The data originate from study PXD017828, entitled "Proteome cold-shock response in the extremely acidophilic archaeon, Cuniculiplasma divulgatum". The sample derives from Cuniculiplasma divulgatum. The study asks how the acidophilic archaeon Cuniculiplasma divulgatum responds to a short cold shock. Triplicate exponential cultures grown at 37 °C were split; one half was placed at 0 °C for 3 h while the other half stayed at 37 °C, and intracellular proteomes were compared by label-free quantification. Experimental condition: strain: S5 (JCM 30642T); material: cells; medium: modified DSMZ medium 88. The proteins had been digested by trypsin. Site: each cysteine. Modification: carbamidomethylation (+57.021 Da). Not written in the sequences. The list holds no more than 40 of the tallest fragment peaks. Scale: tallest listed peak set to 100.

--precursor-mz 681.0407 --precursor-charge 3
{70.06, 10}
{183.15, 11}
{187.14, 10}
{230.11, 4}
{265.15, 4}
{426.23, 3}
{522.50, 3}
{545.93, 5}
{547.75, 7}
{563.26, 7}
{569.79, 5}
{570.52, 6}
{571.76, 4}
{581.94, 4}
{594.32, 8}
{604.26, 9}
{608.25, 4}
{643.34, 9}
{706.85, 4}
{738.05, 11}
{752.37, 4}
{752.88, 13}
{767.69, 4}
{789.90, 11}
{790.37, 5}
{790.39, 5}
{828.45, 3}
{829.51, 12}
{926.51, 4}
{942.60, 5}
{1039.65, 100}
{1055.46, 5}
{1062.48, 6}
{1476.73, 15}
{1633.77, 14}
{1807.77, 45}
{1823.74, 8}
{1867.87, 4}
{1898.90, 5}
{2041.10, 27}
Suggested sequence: IFIRPDPSILKDEDQVR
Certainty: 0.60
Fragment matches:
m/z 594.32: y15+++
m/z 643.34: y16+++
m/z 926.51: b8+
m/z 2041.10: p+